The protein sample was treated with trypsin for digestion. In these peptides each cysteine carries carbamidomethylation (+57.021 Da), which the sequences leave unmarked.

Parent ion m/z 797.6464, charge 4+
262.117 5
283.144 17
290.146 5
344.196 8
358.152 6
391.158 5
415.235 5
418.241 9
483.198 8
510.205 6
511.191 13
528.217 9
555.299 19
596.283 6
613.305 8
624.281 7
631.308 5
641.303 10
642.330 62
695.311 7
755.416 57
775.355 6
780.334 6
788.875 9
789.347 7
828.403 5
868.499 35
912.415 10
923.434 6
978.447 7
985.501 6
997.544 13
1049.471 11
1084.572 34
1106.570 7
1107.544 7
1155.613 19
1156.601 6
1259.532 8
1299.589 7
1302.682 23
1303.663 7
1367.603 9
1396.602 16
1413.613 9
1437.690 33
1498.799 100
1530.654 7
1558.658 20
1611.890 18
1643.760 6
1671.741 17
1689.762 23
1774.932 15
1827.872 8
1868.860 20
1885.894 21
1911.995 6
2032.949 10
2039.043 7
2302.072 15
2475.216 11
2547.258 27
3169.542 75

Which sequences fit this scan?
* QDFHIAGESYAGHYIPVFASEILSHKDR, 99%

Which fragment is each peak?
y2 290.146
internal PVF 344.196
internal GHY 358.152
b3 391.158
internal PVFA 415.235
y3 418.241
b4-H2O 510.205
b4-NH3 511.191
b4 528.217
y4 555.299
b16 3+ 596.283
a5 613.305
b5-NH3 624.281
internal PVFASE 631.308
b5 641.303
y5 642.330
b6-NH3 695.311
y6 755.416
b14-NH3 2+ 780.334
y7 868.499
y8 997.544
y9 1084.572
y10 1155.613
b12-NH3 1259.532
y11 1302.682
b13-NH3 1396.602
b13 1413.613
y13 1498.799
b14-H2O 1558.658
y14 1611.890
b15-H2O 1671.741
b15 1689.762
y15 1774.932
b17-NH3 1868.860
b17 1885.894
y16 1911.995
b18 2032.949
b21-H2O 2302.072
y23 2547.258

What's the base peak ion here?
What appears at m/z 1498.799 is y13, namely the last 13 residues (PVFASEILSHKDR), charge 1+.